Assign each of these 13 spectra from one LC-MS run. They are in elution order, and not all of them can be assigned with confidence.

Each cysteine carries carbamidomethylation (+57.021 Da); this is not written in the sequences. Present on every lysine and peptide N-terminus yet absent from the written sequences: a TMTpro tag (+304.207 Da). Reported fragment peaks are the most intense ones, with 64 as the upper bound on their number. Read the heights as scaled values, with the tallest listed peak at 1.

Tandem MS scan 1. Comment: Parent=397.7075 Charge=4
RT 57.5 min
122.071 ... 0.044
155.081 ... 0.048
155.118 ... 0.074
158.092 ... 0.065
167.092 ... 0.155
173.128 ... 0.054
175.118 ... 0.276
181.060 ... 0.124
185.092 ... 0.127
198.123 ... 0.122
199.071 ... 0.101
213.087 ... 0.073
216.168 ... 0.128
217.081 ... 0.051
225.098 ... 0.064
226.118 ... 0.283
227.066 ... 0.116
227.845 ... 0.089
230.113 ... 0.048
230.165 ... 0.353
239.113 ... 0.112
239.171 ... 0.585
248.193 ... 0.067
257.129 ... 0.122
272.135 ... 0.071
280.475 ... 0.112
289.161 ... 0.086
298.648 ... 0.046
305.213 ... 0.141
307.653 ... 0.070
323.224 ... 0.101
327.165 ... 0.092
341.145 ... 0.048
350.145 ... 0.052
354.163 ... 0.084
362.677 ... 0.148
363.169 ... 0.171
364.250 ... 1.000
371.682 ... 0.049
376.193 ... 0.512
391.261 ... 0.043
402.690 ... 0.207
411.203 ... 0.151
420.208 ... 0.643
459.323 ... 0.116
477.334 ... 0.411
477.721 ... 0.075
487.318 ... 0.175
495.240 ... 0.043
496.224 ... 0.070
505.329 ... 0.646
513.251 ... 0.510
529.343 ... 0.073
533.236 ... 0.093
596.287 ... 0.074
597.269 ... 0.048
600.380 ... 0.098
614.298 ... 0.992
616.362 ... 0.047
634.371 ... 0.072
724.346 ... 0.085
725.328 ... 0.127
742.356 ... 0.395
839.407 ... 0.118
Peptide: SLEDPQTHSNR
Match confidence: high, 99%
Ions assigned: y_1 (175.118); y_2 (289.161); y_3 (376.193); y_4 (513.251); y_4^2 (257.129); y_5 (614.298); y_5^2 (307.653); y_6 (742.356); y_6^2 (371.682); y_7 (839.407); y_7^2 (420.208); y_7^3 (280.475); y_8^2 (477.721); b_2 (505.329); b_3 (634.371); y_1-17 (158.092); y_2-17 (272.135); y_4-18 (495.240); y_4-17 (496.224); y_5-18 (596.287); y_5-17 (597.269); y_5-18^2 (298.648); y_6-18 (724.346); y_6-17 (725.328); y_6-18^2 (362.677); y_6-17^2 (363.169); y_7-18^2 (411.203); y_9-18^2 (533.236); b_2-18 (487.318); b_3-18 (616.362); a_1 (364.250); a_2 (477.334); internal DP-28 (185.092); internal PQ-28 (198.123); internal DP (213.087); internal HS (225.098); internal PQ (226.118); internal QT (230.113); internal TH (239.113); internal PQT (327.165); internal DPQ (341.145); intact tag (305.213)

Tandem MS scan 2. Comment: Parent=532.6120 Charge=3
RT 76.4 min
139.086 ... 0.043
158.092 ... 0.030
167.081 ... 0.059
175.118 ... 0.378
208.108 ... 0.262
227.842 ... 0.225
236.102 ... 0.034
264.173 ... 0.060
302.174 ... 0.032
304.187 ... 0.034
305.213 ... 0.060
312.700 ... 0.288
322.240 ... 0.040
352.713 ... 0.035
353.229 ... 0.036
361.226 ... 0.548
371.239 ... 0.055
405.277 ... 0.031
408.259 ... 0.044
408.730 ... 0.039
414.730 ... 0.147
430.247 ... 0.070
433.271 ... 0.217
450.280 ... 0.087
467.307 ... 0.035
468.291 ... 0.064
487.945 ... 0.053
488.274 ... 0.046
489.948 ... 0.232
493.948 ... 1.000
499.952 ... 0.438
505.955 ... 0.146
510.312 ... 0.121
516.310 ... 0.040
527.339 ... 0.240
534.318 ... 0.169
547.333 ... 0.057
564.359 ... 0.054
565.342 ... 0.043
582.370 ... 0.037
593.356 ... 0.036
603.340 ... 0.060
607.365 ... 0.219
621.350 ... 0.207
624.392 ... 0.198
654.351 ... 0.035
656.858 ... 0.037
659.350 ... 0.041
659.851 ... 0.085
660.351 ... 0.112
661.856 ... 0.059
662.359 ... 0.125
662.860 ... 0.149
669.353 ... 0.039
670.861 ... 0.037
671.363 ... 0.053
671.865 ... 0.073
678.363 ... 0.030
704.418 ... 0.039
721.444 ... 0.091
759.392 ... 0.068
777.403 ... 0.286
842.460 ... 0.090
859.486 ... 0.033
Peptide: QTSSS[Phospho]PPPVRR
Match confidence: fairly high, 85%
Alternatives: QTSS[Phospho]SPPPVRR, very low, 10%
Too few site-determining ions to place the modification firmly.
Ions assigned for the leading candidate: y_1 (175.118); y_4 (527.339); y_4^2 (264.173); y_5 (624.392); y_5^2 (312.700); y_6 (721.444); y_6^2 (361.226); b_1 (433.271); b_2 (534.318); b_3 (621.350); y_1-17 (158.092); y_4-17 (510.312); y_5-17 (607.365); y_5-17^2 (304.187); y_6-17 (704.418); y_6-17^2 (352.713); b_2-18 (516.310); b_3-18 (603.340); b_5-98 (777.403); a_1 (405.277); a_3 (593.356); p-98^3 (499.952); internal PVR (353.229); internal PPVR (450.280); internal PPPVR (547.333); intact tag (305.213)

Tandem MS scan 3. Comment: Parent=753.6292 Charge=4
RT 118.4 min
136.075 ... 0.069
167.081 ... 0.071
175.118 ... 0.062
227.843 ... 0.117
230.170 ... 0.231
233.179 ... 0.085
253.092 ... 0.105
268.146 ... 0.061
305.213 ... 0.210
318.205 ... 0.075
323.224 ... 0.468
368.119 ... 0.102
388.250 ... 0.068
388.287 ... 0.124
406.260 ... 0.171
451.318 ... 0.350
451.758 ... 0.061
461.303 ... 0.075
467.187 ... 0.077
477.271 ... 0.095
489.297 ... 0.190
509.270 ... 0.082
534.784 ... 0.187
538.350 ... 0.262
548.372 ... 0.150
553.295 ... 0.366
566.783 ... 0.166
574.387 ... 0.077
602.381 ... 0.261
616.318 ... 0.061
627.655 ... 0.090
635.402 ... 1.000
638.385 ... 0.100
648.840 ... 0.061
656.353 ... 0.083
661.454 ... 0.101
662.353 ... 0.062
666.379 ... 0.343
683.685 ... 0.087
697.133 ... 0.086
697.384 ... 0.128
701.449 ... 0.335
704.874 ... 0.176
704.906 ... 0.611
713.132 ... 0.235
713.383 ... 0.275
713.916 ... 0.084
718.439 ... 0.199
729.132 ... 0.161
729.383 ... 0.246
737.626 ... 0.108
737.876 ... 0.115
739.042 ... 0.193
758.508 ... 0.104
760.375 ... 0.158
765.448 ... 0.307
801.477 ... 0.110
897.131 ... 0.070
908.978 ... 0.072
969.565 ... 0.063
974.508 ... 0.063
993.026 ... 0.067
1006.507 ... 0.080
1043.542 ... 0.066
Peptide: TM[Oxidation]IVHDDVESEPAMTPSKEGTL
Match confidence: low, 60%
Ions assigned: b_1 (406.260); b_2 (553.295); b_3 (666.379); b_4 (765.448); b_5^2 (451.758); b_6^2 (509.270); b_7^2 (566.783); b_8^2 (616.318); b_2-64 (489.297); b_3-64 (602.381); b_4-64 (701.449); a_3 (638.385); intact tag (305.213)

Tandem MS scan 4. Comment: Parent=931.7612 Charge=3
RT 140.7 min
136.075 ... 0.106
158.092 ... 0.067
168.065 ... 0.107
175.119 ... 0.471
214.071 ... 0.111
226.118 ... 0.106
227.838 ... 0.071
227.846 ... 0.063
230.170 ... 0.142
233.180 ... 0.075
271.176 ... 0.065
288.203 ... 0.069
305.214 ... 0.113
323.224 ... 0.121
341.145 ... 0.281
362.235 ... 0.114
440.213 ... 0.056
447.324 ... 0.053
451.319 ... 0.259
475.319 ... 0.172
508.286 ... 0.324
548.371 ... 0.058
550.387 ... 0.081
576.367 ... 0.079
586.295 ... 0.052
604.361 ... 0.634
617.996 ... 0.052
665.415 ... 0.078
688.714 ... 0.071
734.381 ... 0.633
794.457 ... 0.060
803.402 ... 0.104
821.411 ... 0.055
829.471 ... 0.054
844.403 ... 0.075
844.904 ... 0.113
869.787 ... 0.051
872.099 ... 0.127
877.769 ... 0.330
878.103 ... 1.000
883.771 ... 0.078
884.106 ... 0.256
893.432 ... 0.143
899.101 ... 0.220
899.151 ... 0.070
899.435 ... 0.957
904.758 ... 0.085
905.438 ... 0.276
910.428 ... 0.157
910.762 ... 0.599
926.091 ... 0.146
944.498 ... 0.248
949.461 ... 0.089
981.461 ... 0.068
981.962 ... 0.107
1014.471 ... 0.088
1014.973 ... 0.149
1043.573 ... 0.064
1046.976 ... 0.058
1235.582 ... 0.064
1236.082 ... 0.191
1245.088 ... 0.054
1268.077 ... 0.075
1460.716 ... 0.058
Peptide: GLEPQDVQSSDEM[Oxidation]RS[Phospho]PEGYLR
Match confidence: fairly high, 90%
Alternatives: GLEPQDVQS[Phospho]SDEM[Oxidation]RSPEGYLR, very low, 5%
Too few site-determining ions to place the modification firmly.
Ions assigned for the leading candidate: y_1 (175.119); y_2 (288.203); y_4 (508.286); y_6 (734.381); b_1 (362.235); b_2 (475.319); b_3 (604.361); b_5 (829.471); b_6 (944.498); b_7 (1043.573); b_11 (1460.716); y_1-17 (158.092); y_2-17 (271.176); y_7-98 (803.402); y_10-98 (1235.582); b_15-98^2 (981.461); a_2 (447.324); a_3 (576.367); p-98^3 (899.101); p-64^3 (910.428); p-17^3 (926.091); internal PQD (341.145); internal PQDV (440.213); Imm-Y (136.075); intact tag (305.214); b_15-98^2 isotope (981.962)

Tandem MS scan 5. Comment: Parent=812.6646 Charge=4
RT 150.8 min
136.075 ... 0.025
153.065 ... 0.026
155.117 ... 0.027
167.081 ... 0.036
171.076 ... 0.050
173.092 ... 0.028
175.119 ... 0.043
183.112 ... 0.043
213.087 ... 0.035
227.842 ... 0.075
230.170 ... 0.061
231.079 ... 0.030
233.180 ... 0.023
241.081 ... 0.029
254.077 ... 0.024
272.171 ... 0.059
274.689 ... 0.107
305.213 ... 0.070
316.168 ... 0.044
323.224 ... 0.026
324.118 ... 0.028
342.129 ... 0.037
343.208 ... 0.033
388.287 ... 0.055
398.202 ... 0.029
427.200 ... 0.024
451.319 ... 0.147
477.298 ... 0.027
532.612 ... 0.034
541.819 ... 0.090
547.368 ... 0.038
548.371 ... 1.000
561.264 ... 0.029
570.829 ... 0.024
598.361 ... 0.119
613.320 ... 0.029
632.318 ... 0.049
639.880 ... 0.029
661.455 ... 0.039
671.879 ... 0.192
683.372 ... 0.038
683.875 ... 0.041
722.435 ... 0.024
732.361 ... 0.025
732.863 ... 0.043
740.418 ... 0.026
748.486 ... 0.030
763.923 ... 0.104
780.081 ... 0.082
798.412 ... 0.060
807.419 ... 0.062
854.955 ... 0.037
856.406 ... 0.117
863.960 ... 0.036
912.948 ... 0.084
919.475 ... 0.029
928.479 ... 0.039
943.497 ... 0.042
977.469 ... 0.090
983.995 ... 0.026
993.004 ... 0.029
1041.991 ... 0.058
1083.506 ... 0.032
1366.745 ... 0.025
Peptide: SKEELM[Oxidation]SS[Phospho]DLEETAGSTSIPK
Match confidence: low, 50%
Alternatives: SKEELM[Oxidation]S[Phospho]SDLEETAGSTSIPK, low, 50%
Too few site-determining ions to place the modification firmly.
Ions assigned for the leading candidate: y_1 (451.319); y_2 (548.371); y_2^2 (274.689); y_3 (661.455); y_4 (748.486); y_17^2 (1083.506); b_3^2 (477.298); b_4^2 (541.819); b_5^2 (598.361); b_6^2 (671.879); b_9^2 (856.406); b_10^2 (912.948); b_11^2 (977.469); b_12^2 (1041.991); b_9-98^2 (807.419); b_10-98^2 (863.960); b_11-98^2 (928.479); b_12-98^2 (993.004); internal TA (173.092); intact tag (305.213)

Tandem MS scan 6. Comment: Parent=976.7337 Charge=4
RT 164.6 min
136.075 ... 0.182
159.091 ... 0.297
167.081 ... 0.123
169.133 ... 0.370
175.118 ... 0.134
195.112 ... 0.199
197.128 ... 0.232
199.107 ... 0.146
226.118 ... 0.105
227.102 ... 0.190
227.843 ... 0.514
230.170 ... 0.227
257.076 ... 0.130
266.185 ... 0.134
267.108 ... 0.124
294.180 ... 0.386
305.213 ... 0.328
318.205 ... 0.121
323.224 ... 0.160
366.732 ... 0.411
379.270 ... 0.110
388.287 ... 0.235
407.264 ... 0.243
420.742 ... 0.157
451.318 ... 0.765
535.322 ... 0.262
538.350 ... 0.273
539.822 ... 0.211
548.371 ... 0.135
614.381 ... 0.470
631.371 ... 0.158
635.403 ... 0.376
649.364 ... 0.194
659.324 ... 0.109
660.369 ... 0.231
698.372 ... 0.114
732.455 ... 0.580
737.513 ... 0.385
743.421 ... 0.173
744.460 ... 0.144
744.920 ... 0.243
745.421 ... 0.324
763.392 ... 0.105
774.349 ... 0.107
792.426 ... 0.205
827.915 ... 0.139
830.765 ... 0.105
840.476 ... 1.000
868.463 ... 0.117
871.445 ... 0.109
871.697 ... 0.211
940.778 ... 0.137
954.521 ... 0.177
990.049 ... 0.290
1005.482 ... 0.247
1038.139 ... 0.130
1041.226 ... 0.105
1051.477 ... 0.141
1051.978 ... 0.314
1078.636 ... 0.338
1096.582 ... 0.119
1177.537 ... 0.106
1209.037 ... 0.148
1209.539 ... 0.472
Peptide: SGSY[Phospho]IKAMGDEDSDESGGS[Phospho]PKPSPK selected as M+1
Match confidence: very low, 15%
Alternatives: SGS[Phospho]YIKAMGDEDS[Phospho]DESGGSPKPSPK selected as M+1, very low, 10%; SGS[Phospho]YIKAMGDEDSDES[Phospho]GGSPKPSPK selected as M+1, very low, 10%; SGS[Phospho]YIKAMGDEDSDESGGS[Phospho]PKPSPK selected as M+1, very low, 5%
Too few site-determining ions to place the modification firmly.
Ions assigned for the leading candidate: y_1 (451.318); y_2 (548.371); y_3 (635.403); y_3^2 (318.205); y_4 (732.455); y_4^2 (366.732); y_8^2 (743.421); b_7^2 (698.372); b_17^2 (1209.539); y_11-17^2 (871.445); Imm-Y (136.075); intact tag (305.213)

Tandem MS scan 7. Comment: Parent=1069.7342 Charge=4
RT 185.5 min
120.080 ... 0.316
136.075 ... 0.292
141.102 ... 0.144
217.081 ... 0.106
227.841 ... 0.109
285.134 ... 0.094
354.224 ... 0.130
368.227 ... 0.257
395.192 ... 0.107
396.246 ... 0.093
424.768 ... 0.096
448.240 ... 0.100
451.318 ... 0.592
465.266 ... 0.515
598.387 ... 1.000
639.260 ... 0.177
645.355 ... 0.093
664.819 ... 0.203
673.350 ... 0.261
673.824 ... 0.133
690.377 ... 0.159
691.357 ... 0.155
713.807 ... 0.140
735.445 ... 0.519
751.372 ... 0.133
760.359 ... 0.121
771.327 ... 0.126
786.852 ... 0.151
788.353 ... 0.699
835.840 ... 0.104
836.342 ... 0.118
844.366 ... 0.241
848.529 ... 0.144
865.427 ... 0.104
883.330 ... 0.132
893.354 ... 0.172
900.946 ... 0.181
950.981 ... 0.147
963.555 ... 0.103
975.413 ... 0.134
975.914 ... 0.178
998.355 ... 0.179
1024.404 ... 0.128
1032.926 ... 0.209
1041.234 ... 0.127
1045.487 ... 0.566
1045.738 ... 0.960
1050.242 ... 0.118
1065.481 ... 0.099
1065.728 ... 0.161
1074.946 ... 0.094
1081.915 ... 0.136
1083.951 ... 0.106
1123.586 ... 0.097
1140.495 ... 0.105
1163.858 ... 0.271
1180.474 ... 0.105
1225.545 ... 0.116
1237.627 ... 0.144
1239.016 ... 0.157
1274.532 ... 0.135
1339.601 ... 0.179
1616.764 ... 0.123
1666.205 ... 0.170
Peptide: MSEDSEKEDYSDRTISDEDESDEDMFMK
Match confidence: very low, 35%
Ions assigned: y_1 (451.318); p-17^4 (1065.481); Imm-F (120.080); Imm-Y (136.075); p-17^4 isotope (1065.728)

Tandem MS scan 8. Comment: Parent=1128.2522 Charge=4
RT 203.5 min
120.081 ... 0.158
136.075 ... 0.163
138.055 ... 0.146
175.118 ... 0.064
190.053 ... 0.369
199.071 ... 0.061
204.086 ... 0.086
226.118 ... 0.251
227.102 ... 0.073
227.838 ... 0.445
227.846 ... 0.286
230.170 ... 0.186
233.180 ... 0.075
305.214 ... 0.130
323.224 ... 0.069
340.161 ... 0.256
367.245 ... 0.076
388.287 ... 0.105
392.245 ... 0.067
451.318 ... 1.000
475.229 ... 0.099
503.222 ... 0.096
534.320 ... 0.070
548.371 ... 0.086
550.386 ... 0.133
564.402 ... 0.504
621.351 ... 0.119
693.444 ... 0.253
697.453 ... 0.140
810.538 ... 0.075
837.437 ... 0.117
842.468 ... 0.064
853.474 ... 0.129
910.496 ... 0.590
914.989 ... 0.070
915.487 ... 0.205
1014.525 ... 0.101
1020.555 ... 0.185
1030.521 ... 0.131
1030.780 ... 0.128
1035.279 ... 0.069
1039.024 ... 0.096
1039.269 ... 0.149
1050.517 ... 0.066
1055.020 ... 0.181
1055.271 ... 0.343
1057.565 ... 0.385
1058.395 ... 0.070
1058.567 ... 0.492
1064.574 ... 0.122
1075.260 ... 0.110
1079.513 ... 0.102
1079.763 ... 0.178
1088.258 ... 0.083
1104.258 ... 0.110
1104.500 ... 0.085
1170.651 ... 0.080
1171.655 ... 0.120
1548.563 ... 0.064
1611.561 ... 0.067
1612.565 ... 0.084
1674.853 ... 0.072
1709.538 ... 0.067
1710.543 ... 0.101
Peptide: unidentified

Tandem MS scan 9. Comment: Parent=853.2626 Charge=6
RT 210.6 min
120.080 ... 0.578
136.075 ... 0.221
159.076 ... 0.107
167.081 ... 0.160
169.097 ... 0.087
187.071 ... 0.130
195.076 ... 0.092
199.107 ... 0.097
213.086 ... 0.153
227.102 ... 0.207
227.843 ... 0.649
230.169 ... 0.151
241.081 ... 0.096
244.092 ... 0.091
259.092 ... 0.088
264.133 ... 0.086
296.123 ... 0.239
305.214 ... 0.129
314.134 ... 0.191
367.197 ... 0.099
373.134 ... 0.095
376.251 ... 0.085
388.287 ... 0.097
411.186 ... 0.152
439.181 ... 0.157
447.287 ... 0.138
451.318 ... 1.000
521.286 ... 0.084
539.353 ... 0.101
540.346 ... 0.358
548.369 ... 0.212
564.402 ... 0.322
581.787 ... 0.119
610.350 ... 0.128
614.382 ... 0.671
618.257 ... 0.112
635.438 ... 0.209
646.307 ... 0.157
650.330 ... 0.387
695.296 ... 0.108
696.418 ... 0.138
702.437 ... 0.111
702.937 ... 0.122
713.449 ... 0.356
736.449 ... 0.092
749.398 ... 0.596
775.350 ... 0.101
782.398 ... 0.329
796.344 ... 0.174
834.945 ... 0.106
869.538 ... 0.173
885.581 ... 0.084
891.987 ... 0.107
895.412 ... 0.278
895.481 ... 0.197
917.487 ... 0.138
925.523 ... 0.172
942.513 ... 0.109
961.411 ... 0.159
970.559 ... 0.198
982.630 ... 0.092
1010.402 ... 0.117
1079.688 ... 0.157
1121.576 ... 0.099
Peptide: ESELEPMNGEIM[Oxidation]DDSLKTSLITEEEDSTSEVLDEELK selected as M+1
Match confidence: low, 50%
Alternatives: ESELEPM[Oxidation]NGEIMDDSLKTSLITEEEDSTSEVLDEELK selected as M+1, very low, 5%
Too few site-determining ions to place the modification firmly.
Ions assigned for the leading candidate: y_1 (451.318); y_2 (564.402); b_2 (521.286); b_3 (650.330); intact tag (305.214)

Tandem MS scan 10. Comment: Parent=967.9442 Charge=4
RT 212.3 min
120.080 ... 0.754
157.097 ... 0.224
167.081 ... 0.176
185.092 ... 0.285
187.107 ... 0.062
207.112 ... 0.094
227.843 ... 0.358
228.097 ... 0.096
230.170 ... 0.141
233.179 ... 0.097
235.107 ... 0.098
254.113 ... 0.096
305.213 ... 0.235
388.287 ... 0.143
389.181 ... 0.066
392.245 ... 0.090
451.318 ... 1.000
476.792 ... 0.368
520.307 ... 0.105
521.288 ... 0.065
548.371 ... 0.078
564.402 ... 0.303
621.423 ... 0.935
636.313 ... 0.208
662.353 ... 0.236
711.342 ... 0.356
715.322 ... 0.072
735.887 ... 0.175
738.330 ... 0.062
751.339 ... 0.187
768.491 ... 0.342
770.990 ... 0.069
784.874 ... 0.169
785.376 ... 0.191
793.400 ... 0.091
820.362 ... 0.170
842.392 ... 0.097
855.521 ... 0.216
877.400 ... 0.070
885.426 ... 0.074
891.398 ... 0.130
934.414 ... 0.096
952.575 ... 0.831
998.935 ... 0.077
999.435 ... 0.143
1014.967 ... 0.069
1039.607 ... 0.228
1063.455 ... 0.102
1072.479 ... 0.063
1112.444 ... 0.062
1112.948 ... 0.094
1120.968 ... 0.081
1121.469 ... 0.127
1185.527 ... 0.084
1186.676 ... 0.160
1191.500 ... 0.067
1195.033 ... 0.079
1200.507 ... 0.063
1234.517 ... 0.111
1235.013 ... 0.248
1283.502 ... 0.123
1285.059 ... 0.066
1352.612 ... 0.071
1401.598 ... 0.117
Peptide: SEDDS[Phospho]AKFDSN[Deamidated]EEDS[Phospho]ASVFSPSFGLK
Match confidence: low, 45%
Alternatives: SEDDS[Phospho]AKFDSNEEDS[Phospho]ASVFSPSFGLK selected as M+1, very low, 20%; SEDDS[Phospho]AKFDSNEEDSAS[Phospho]VFSPSFGLK selected as M+1, very low, 15%; SEDDS[Phospho]AKFDS[Phospho]NEEDSASVFSPSFGLK selected as M+1, very low, 10%
Ions assigned for the leading candidate: y_1 (451.318); y_2 (564.402); y_3 (621.423); y_4 (768.491); y_5 (855.521); y_6 (952.575); y_6^2 (476.792); y_7 (1039.607); y_7^2 (520.307); y_8 (1186.676); b_1 (392.245); b_2 (521.288); b_3 (636.313); b_4 (751.339); b_7^2 (711.342); b_8^2 (784.874); b_9^2 (842.392); b_5-98 (820.362); b_6-98 (891.398); b_7-98^2 (662.353); b_8-98^2 (735.887); b_9-98^2 (793.400); b_11-18^2 (934.414); b_12-18^2 (998.935); b_12-17^2 (999.435); b_13-18^2 (1063.455); b_14-18^2 (1120.968); b_14-17^2 (1121.469); b_17-18^2 (1283.502); internal SP-28 (157.097); internal SP-18 (167.081); internal SP (185.092); internal SV (187.107); internal FS-28 (207.112); internal FS (235.107); internal PSFG (389.181); Imm-F (120.080); intact tag (305.213); b_8^2 isotope (785.376)

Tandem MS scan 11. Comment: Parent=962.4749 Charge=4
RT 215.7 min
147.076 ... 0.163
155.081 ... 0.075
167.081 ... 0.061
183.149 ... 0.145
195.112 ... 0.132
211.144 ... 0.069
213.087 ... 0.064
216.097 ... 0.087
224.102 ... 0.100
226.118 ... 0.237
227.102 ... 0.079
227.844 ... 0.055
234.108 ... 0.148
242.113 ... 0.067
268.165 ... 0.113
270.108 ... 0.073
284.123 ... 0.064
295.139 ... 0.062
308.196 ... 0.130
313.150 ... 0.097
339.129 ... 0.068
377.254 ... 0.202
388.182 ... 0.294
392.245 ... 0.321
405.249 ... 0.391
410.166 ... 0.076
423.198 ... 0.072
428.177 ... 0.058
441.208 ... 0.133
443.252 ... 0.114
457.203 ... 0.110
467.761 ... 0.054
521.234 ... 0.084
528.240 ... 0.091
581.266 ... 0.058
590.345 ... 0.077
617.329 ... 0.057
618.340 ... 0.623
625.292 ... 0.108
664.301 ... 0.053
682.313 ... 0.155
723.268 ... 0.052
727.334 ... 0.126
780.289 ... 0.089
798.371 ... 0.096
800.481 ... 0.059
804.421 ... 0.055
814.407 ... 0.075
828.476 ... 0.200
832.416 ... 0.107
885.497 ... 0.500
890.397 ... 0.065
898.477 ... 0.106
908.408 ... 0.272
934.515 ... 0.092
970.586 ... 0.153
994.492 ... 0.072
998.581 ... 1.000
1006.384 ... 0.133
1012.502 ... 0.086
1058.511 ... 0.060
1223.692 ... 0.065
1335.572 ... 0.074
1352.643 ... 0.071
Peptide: SPEPLGLPQSQSAQALTPPPIPN[Deamidated]GSAPEGPAS[Phospho]PGSQ
Match confidence: fairly high, 85%
Ions assigned: y_1 (147.076); y_2 (234.108); y_4 (388.182); y_7 (723.268); y_8 (780.289); y_10 (1006.384); b_1 (392.245); b_3 (618.340); b_5 (828.476); b_6 (885.497); b_7 (998.581); b_9 (1223.692); y_2-18 (216.097); y_5-98 (457.203); y_6-98 (528.240); y_7-98 (625.292); y_8-98 (682.313); y_10-98 (908.408); y_15-98 (1335.572); a_3 (590.345); a_5 (800.481); a_7 (970.586); internal GP (155.081); internal PL-28 (183.149); internal PP (195.112); internal PL (211.144); internal PN[Deamidated] (213.087); internal PGS-18 (224.102); internal PQ (226.118); internal PE (227.102); internal PGS (242.113); internal PLG (268.165); internal PN[Deamidated]G (270.108); internal PEG (284.123); internal PQS-18 (295.139); internal PPI (308.196); internal PQS (313.150); internal PPPI (405.249); internal PN[Deamidated]GSA (428.177); internal PQSQ (441.208); internal PPPIPN[Deamidated] (617.329)

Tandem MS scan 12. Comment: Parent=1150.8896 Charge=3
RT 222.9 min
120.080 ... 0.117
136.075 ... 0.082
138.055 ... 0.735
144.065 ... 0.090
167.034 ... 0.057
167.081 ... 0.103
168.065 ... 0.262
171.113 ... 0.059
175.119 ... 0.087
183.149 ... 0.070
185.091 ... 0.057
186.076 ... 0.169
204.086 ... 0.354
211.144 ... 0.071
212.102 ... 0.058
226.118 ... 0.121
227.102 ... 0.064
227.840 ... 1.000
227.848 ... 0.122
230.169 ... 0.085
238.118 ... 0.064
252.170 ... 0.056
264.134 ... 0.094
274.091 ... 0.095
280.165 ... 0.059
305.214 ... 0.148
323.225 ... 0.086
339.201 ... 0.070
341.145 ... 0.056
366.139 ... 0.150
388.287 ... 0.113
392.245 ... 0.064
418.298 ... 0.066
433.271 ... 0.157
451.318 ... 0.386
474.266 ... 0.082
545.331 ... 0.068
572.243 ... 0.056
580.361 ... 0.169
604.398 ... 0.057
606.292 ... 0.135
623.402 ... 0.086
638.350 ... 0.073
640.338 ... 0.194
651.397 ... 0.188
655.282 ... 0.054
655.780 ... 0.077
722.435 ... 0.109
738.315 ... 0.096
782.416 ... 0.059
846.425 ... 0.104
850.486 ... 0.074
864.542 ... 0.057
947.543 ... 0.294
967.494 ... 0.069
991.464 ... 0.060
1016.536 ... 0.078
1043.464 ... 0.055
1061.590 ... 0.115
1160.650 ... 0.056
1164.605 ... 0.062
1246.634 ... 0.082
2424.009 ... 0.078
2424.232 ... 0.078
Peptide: SSGTAS[Phospho]S[Phospho]VAFT[Phospho]PLQGLEIVNPQAAEK
Match confidence: very low, 25%
Alternatives: SS[Phospho]GTAS[Phospho]SVAFT[Phospho]PLQGLEIVNPQAAEK, very low, 20%; SSGT[Phospho]AS[Phospho]SVAFT[Phospho]PLQGLEIVNPQAAEK, very low, 15%; SS[Phospho]GTASS[Phospho]VAFT[Phospho]PLQGLEIVNPQAAEK, very low, 10%
Too few site-determining ions to place the modification firmly.
Ions assigned for the leading candidate: y_1 (451.318); y_2 (580.361); y_3 (651.397); y_4 (722.435); y_5 (850.486); y_6 (947.543); y_7 (1061.590); y_8 (1160.650); y_24^3 (991.464); b_1 (392.245); b_8-98 (1043.464); Imm-F (120.080); intact tag (305.214)

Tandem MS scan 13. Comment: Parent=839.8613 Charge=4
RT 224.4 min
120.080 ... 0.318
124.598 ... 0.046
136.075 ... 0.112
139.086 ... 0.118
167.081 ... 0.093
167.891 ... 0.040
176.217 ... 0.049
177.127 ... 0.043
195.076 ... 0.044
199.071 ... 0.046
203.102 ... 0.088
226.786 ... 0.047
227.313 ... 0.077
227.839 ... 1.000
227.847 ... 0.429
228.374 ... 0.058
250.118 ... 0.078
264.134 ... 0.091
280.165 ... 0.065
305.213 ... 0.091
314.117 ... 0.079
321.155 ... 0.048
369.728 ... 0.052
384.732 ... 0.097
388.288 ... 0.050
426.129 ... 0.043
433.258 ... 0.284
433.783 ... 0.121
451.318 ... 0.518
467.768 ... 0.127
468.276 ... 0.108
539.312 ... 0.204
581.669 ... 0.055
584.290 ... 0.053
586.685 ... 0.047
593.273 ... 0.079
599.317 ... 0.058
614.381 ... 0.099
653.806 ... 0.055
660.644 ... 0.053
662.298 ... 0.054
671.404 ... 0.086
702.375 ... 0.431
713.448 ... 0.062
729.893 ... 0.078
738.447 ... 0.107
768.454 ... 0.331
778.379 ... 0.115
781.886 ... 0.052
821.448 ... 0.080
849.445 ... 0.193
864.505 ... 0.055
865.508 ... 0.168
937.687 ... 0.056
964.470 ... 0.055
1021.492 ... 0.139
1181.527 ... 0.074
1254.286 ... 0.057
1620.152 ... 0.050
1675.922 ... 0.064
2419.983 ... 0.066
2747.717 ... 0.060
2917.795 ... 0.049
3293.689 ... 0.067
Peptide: YAYFNGCSS[Phospho]PTAPLS[Phospho]PM[Oxidation]S[Phospho]PPGYK
Match confidence: medium, 70%
Alternatives: YAYFNGCS[Phospho]SPTAPLS[Phospho]PM[Oxidation]S[Phospho]PPGYK, very low, 15%; YAYFNGCSSPT[Phospho]APLS[Phospho]PM[Oxidation]S[Phospho]PPGYK, very low, 5%
Too few site-determining ions to place the modification firmly.
Ions assigned for the leading candidate: y_1 (451.318); y_2 (614.381); y_3 (671.404); y_4 (768.454); y_4^2 (384.732); y_5 (865.508); y_5^2 (433.258); b_1 (468.276); b_2 (539.312); b_3 (702.375); b_4 (849.445); y_6-98^2 (467.768); y_11-98^2 (778.379); a_4 (821.448); Imm-F (120.080); Imm-Y (136.075); intact tag (305.213)

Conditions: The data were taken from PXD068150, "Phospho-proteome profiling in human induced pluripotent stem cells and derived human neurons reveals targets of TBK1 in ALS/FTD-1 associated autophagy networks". Biological source: Homo sapiens. Cell pellets lysed in guanidine HCl, reduced, alkylated, LysC/trypsin digested, TMTpro 18-plex labelled and pooled; TiO2 phosphopeptide enrichment with flow-through kept; high-pH reversed-phase fractionation; Orbitrap LC-MS/MS with HCD MS2. Recorded for this sample: method: TMTpro 18-plex, Orbitrap HCD MS2. Proteolysis was carried out with trypsin. Spectra were acquired by HCD fragmentation.